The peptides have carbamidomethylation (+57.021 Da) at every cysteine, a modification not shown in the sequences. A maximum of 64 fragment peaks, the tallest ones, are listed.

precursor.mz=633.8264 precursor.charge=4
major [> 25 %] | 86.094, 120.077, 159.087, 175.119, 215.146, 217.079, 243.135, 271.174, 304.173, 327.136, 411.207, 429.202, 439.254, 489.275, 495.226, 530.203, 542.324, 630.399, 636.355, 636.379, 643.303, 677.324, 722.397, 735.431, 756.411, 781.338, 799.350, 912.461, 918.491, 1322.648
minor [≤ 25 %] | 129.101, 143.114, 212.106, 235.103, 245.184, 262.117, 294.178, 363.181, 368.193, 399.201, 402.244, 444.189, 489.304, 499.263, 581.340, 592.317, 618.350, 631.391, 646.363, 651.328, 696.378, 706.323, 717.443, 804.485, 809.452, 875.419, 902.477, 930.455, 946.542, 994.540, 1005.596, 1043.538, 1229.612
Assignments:
175.119: y1+ +R
402.244: y3+ +NL
489.275: y4+ +S
636.355: y5+ +F
735.431: y6+ +V
243.135: b2+ +EL
429.202: b3+ +W
271.174: y2-NH3+
618.350: y5-H2O+
1043.538: y9-H2O+
722.397: y13-H2O++
411.207: b3-H2O+
215.146: a2+
327.136: int(PDN)
530.203: int(YDNH)
86.094: immonium L/I
Proposed sequence: ELWLYDNHISSLPDNVFSNLR [90%]
Elemental formula: C115H170N30O35
Precursor mass error: +12.6 ppm
Share of listed intensity explained: 33%
Bond coverage: 7 of 20
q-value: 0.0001
Precursor neutral mass: 2531.276 Da

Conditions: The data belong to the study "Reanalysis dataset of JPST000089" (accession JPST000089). The sample derives from Homo sapiens. Peptides were identified with three search engines combined by a search-engine-independent score at 1% false discovery rate. Runs appear to be repeated analyses of one cell line without experimental groups. Conditions of this sample: strain: TIG-120; material: dermal fibroblast cells. Enzyme: trypsin. The data come from TripleTOF 5600.